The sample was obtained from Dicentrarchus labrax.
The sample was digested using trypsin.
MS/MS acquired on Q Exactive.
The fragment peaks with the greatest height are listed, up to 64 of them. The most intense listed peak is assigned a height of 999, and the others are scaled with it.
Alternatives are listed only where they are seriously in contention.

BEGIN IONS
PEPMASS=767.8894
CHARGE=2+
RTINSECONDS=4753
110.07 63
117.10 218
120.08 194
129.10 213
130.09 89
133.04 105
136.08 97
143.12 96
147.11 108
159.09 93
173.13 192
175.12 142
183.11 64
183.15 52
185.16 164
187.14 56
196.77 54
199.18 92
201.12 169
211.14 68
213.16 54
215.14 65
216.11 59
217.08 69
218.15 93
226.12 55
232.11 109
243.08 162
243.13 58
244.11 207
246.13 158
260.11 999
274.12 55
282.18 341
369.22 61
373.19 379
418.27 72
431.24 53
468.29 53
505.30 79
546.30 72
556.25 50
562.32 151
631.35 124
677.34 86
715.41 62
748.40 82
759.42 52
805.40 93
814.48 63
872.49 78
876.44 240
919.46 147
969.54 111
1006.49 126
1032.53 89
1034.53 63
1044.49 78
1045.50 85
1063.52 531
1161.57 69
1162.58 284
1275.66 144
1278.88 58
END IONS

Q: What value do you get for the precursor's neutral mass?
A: 1533.764 Da, i.e. (m/z − 1.00728) × 2.

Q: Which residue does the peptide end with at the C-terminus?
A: It is lysine (K).

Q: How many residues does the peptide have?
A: 15 residues.

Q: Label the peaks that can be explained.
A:
147.11  y1 +K
218.15  y2 +A
418.27  y4 +SI
505.30  y5 +S
562.32  y6 +G
748.40  y7 +W
919.46  y9 +GN
1006.49  y10 +S
1063.52  y11 +G
1162.58  y12 +V
1275.66  y13 +I
260.11  b2 +VC(+57.02)
373.19  b3 +I
129.10  y1-H2O
130.09  y1-NH3
201.12  y2-NH3
1045.50  y11-H2O
232.11  a2
185.16  internal IV-CO
213.16  internal IV
246.13  internal C(+57.02)I-CO
274.12  internal C(+57.02)I
133.04  imm. C(cam)
159.09  imm. W

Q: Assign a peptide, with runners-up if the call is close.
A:
1. VC(+57.02)IVGSGNWGSSIAK - 0.99
Likely interfering peptide: GWEEGVAQMSVGQR [z=2] - y1 175.12, b2 244.11, y5 546.30, y6 677.34, y7 805.40, y8 876.44, y10 1032.53, y11 1161.57